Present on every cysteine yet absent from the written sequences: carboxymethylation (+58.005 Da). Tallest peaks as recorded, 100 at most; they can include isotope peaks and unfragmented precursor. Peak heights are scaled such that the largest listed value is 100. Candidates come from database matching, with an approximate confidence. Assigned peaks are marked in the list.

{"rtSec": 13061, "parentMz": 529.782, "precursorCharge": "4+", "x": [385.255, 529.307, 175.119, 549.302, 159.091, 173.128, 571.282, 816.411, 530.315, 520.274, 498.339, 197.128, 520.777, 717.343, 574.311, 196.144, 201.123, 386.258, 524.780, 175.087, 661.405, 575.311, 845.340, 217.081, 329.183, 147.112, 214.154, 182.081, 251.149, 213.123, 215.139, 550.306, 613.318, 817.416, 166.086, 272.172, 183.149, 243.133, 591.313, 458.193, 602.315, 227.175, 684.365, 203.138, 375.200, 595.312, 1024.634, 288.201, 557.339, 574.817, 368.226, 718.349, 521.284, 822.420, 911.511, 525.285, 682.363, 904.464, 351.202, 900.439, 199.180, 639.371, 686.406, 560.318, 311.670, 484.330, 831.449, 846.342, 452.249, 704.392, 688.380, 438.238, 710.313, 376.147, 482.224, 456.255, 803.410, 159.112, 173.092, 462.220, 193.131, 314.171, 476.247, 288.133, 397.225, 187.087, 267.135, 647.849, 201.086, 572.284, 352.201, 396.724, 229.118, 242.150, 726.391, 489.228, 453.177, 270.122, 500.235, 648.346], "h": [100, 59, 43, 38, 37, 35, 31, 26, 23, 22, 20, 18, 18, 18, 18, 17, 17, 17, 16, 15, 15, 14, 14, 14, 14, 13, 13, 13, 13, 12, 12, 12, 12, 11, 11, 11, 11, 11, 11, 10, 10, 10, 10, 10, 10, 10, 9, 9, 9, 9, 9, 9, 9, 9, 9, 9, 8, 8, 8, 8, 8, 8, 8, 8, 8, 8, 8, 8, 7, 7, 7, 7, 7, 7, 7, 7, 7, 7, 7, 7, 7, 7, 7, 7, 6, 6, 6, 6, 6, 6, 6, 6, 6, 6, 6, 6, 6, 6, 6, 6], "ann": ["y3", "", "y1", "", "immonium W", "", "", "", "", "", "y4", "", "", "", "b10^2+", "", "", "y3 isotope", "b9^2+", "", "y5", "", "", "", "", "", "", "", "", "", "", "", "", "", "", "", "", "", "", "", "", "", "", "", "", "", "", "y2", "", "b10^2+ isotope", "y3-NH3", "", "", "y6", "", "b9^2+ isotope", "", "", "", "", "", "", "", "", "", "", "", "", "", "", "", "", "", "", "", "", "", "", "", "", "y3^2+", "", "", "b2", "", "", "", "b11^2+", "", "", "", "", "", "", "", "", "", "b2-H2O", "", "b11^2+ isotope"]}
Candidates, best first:
- WTVKPHIGEVFCYLPLR 99%
Modified residues: only the fixed ones
Elemental formula: C101H150N24O24S
Monoisotopic mass: 2115.0976 Da
Explained intensity: 26%
Backbone bonds with an ion: 9 of 16
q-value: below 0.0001
Order not shown by the fragments: W1-T2, V3-E9
Likely co-fragmented peptide: SIQFVDWCPTGFK, 3+, precursor 529.25. Ions: y1 147.112, b2 201.123, b3 329.183, y3 351.202, y4 452.249, b4 476.247, y5 549.302, y6 710.313

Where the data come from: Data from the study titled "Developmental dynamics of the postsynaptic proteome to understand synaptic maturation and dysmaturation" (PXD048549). Organisms in this study: Callithrix jacchus and Mus musculus. Sample details: health: normal; time: adult; extract: postsynaptic density fraction. Protein cleavage by trypsin. The mass spectrometer used was Q Exactive HF-X, with HCD as the fragmentation method.